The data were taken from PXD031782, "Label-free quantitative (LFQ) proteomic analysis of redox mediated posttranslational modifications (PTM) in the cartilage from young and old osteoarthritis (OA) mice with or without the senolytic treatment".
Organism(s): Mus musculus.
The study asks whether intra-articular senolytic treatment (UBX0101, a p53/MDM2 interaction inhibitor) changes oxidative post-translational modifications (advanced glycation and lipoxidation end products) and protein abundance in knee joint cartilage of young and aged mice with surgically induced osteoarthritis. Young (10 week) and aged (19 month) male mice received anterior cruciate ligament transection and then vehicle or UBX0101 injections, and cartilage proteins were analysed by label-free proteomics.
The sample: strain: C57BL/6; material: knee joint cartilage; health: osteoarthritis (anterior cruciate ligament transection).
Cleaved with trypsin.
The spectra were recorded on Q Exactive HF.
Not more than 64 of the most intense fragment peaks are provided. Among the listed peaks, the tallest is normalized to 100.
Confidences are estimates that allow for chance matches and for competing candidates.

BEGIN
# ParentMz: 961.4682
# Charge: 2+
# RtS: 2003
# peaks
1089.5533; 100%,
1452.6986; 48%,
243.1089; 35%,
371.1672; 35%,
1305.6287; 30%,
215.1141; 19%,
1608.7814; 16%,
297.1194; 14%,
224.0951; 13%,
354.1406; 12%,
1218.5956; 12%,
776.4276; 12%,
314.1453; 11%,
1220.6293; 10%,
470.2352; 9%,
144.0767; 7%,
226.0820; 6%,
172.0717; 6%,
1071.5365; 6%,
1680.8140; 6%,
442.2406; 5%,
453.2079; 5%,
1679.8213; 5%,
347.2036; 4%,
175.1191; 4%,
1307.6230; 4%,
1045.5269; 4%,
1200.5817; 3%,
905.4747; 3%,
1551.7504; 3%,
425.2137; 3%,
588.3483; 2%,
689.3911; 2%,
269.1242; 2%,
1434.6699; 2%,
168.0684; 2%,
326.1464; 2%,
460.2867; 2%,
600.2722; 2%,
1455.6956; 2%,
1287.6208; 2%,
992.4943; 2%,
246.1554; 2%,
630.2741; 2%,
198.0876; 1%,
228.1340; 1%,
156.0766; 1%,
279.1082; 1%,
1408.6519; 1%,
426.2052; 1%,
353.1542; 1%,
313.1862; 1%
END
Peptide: (+57.02)-NAAGVFSEPSESTGAITAR 0.55
Annotated peaks: 144.0767 = a1+, 172.0717 = b1+, 175.1191 = y1+, 215.1141 = a2+, 226.0820 = b2-NH3+, 228.1340 = int. AGV, 243.1089 = b2+, 246.1554 = y2+, 297.1194 = b3-NH3+, 314.1453 = b3+, 347.2036 = y3+, 353.1542 = b4-H2O+, 354.1406 = b4-NH3+, 371.1672 = b4+, 442.2406 = a5+, 453.2079 = b5-NH3+, 460.2867 = y4+, 470.2352 = b5+, 588.3483 = y6+, 600.2722 = b6-NH3+, 689.3911 = y7+, 776.4276 = y8+, 905.4747 = y9+, 992.4943 = y10+, 1071.5365 = y11-H2O+, 1089.5533 = y11+, 1200.5817 = y12-H2O+, 1218.5956 = y12+, 1287.6208 = y13-H2O+, 1305.6287 = y13+, 1452.6986 = y14+, 1551.7504 = y15+, 1608.7814 = y16+, 1679.8213 = y17+, 1680.8140 = y17+ M+1